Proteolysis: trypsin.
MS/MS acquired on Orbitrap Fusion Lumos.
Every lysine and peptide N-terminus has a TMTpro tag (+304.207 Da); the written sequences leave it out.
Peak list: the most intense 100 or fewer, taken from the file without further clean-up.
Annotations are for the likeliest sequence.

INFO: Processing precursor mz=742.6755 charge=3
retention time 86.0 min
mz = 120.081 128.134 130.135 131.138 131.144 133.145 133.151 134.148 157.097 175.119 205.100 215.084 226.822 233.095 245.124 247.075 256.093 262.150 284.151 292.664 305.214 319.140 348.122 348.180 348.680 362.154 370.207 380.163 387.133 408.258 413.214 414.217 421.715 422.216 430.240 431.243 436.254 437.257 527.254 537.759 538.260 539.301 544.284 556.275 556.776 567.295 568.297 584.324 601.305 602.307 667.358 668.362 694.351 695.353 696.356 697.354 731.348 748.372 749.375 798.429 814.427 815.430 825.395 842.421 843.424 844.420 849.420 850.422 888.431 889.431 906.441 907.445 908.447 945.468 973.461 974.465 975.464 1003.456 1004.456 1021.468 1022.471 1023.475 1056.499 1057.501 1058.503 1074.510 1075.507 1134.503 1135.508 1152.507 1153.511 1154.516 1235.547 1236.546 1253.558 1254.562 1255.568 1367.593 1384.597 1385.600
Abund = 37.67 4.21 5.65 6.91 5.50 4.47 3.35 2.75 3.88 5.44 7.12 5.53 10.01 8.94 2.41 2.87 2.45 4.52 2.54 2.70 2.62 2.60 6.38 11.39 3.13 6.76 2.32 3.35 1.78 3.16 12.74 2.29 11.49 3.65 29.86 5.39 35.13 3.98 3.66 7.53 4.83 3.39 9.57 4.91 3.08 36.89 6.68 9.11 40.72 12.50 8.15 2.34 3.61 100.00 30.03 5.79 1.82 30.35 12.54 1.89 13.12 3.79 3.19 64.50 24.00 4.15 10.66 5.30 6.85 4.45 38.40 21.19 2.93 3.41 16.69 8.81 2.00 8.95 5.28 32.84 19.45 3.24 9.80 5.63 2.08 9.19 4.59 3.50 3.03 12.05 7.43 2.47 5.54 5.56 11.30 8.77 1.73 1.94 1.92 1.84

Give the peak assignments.
y1 at 175.119, y2 at 262.150, y4 at 430.240, y5 at 544.284, y6 at 601.305, y7 at 748.372, y8 at 849.420, y9 at 906.441, y10 at 1021.468, y11 at 1152.507, y12 at 1253.558, y13 at 1384.597, b1 at 436.254, b2 at 567.295, b3 at 695.353, b4 at 842.421, b5 at 973.461, b6 at 1074.510, y2-NH3 at 245.124, y4-NH3 at 413.214, y5-NH3 at 527.254, y7-NH3 at 731.348, y9-H2O at 888.431, y10-H2O at 1003.456, y11-H2O at 1134.503, y12-H2O at 1235.547, b4-NH3 at 825.395, b6-H2O at 1056.499, a1 at 408.258, a2 at 539.301, a3 at 667.358, a4 at 814.427, a5 at 945.468, internal MT-CO at 205.100, internal MT-H2O at 215.084, internal MT at 233.095, internal MD at 247.075, internal FGN at 319.140, internal TMD at 348.122, internal FMT-H2O at 362.154, internal FMT at 380.163, imm. F at 120.081, tag ion at 305.214, reporter ion at 128.134, reporter ion at 130.135, reporter ion at 131.138, reporter ion at 131.144, reporter ion at 133.145, reporter ion at 133.151, reporter ion at 134.148, y4-NH3 isotope at 414.217, y4 isotope at 431.243, b1 isotope at 437.257, b2 isotope at 568.297, y6 isotope at 602.307, a3 isotope at 668.362, b3 isotope at 696.356, b3 2nd isotope at 697.354, y7 isotope at 749.375, a4 isotope at 815.430, b4 isotope at 843.424, b4 2nd isotope at 844.420, y8 isotope at 850.422, y9-H2O isotope at 889.431, y9 isotope at 907.445, y9 2nd isotope at 908.447, b5 isotope at 974.465, b5 2nd isotope at 975.464, y10-H2O isotope at 1004.456, y10 isotope at 1022.471, y10 2nd isotope at 1023.475, b6-H2O isotope at 1057.501, b6-H2O 2nd isotope at 1058.503, b6 isotope at 1075.507, y11-H2O isotope at 1135.508, y11 isotope at 1153.511, y11 2nd isotope at 1154.516, y12-H2O isotope at 1236.546, y12 isotope at 1254.562, y12 2nd isotope at 1255.568, y13 isotope at 1385.600

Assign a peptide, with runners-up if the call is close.
MMQFMTMDGTFGNPASR
Reliability: near certain

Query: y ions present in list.
y1, y2, y4, y5, y6, y7, y8, y9, y10, y11, y12 and y13.

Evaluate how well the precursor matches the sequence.
The theoretical m/z is 742.6760, which gives an error of -0.7 ppm.